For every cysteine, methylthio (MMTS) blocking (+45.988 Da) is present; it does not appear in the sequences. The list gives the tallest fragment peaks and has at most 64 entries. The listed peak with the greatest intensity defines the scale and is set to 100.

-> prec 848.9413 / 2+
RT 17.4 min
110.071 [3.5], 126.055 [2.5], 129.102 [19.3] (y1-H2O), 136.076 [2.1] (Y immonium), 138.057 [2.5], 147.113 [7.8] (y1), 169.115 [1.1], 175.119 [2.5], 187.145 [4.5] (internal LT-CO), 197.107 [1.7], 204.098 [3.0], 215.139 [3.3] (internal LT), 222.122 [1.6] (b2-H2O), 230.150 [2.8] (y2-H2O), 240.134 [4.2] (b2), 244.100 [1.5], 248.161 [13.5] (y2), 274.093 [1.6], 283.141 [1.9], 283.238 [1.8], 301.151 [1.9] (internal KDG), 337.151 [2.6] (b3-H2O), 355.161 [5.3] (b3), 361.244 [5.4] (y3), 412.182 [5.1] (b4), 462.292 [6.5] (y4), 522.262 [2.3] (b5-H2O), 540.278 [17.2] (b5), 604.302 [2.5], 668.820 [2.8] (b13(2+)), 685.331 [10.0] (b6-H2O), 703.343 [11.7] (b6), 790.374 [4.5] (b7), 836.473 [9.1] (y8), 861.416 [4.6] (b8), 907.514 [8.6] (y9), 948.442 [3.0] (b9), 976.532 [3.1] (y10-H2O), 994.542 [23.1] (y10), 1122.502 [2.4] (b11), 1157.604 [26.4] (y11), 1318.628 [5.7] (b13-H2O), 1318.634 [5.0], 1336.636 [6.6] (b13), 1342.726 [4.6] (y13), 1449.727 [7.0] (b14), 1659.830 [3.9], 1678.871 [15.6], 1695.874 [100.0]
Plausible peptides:
- (-17.03)-QKDGKYSASSSLTLTK, secure, 99%
Calculated monoisotopic mass: 1695.8679 Da
Precursor error: +0.1 ppm
Backbone bonds with an ion: 13 of 15
Source protein: Ig kappa chain C region, A allele (EOD39_18197, A0A444V1B7)

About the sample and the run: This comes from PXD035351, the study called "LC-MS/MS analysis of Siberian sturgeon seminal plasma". The specimen is from Acipenser baerii. Experimental condition: material: seminal plasma; treatment: LH-RH injection. Digest: trypsin. The mass spectrometer used for acquisition was Orbitrap Exploris 480.